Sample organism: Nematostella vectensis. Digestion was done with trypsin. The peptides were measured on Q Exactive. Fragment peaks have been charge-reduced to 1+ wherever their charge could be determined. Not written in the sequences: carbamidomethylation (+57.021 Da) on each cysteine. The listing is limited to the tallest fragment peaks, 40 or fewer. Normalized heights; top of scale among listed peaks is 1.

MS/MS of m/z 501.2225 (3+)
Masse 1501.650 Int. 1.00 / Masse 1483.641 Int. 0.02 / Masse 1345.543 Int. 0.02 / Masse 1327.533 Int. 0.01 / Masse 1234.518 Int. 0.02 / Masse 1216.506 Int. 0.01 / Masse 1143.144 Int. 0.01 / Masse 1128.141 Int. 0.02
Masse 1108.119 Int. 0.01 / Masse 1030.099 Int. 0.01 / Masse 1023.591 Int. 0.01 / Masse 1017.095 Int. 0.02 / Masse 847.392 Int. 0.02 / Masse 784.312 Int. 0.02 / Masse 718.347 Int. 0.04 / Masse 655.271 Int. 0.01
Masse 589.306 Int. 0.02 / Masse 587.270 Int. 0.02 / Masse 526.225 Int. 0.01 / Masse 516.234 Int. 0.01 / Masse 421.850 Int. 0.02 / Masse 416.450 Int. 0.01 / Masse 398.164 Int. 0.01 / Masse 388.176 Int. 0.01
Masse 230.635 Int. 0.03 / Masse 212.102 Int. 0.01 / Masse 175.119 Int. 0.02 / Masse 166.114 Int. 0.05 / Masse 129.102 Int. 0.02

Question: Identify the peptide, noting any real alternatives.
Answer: [Gln->pyro-Glu]-QREEEEEEERR 0.99

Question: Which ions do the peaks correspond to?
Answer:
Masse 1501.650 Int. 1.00 parent / Masse 1483.641 Int. 0.02 unknown / Masse 1345.543 Int. 0.02 unknown / Masse 1327.533 Int. 0.01 b10 / Masse 1234.518 Int. 0.02 y9 / Masse 1216.506 Int. 0.01 y9-H2O / Masse 1143.144 Int. 0.01 unknown / Masse 1128.141 Int. 0.02 unknown
Masse 1108.119 Int. 0.01 unknown / Masse 1030.099 Int. 0.01 unknown / Masse 1023.591 Int. 0.01 unknown / Masse 1017.095 Int. 0.02 unknown / Masse 847.392 Int. 0.02 y6 / Masse 784.312 Int. 0.02 b6 / Masse 718.347 Int. 0.04 y5 / Masse 655.271 Int. 0.01 b5
Masse 589.306 Int. 0.02 y4 / Masse 587.270 Int. 0.02 unknown / Masse 526.225 Int. 0.01 b4 / Masse 516.234 Int. 0.01 unknown / Masse 421.850 Int. 0.02 unknown / Masse 416.450 Int. 0.01 unknown / Masse 398.164 Int. 0.01 unknown / Masse 388.176 Int. 0.01 unknown
Masse 230.635 Int. 0.03 y3 2+ / Masse 212.102 Int. 0.01 unknown / Masse 175.119 Int. 0.02 y1 / Masse 166.114 Int. 0.05 y2 2+ / Masse 129.102 Int. 0.02 unknown

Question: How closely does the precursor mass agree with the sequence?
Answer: +1.1 ppm, based on a calculated m/z of 501.2220.

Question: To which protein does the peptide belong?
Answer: Uncharacterized protein (NEMVEDRAFT_v1g233305, A7SK16), residues 114 to 124.

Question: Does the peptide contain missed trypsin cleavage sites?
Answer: Missed cleavage count: 2; located after R2 and R10.

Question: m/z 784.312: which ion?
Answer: Peak m/z 784.312 -> b6: the first 6 residues (QREEEE), charge 1+.